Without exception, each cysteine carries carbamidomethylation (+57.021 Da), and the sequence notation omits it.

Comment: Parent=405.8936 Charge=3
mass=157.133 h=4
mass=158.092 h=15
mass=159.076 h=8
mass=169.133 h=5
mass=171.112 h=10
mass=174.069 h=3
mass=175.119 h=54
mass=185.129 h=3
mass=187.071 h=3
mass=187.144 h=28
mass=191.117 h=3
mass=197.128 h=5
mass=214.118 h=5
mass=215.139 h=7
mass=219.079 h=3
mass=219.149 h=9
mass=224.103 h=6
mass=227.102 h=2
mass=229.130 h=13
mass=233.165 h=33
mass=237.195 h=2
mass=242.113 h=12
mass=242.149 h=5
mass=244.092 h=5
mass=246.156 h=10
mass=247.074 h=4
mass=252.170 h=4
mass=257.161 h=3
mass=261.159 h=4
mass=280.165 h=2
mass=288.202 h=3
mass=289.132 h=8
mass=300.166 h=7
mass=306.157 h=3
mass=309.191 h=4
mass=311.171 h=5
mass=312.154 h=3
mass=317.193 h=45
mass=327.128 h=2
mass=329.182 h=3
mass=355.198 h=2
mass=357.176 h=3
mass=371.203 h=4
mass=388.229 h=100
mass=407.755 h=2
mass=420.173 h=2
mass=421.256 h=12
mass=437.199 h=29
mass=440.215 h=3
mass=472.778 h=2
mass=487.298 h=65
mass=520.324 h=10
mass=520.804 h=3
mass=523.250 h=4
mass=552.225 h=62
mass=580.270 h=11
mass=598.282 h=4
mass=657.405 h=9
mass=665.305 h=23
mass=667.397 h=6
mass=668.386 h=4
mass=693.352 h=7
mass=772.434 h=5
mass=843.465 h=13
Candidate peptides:
1) GTTIADGIVAAAR (confidence 0.99)
Elemental formula: C51H90N16O18; Precursor mass error: -2.4 ppm; Share of listed intensity explained: 60%; Cleavages seen: 9 of 12; From protein: Pyruvate kinase (pyk, Q5LMG3); Taxon: Ruegeria pomeroyi; Precursor neutral mass: 1214.659 Da; Order not fixed by the main ion series: G1-T2, T3-I4, G7-I8
Matched peaks: 157.133 int(IA-CO); 158.092 y1-NH3; 159.076 b2; 171.112 int(GI); 175.119 y1; 185.129 int(IA); 187.071 int(AD); 187.144 int(TI-CO); 197.128 int(TI-H2O); 214.118 int(AAA); 215.139 int(TI); 229.130 y2-NH3; 242.113 b3-H2O; 242.149 int(VAA); 244.092 int(ADG); 246.156 y2; 300.166 y3-NH3; 317.193 y3; 355.198 b4-H2O; 357.176 int(IADG); 371.203 y4-NH3; 388.229 y4; 487.298 y5; 598.282 b7-H2O; 657.405 y7; 772.434 y8; 843.465 y9

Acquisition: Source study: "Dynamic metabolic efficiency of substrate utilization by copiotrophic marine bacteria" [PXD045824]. The study covers Alteromonas macleodii and Ruegeria pomeroyi DSS-3. Protein extracts, tryptic digest; trap and C18 Reprosil-Gold nanoLC column, 190 min formic acid/acetonitrile gradient; Orbitrap Fusion, orbitrap MS1 at 240000 resolution, data-dependent ion-trap MS/MS, label-free. Experimental condition: strain: DSS-3; material: cells; medium: acetate. Peptides were produced with trypsin as the protease. Measured on Orbitrap Fusion.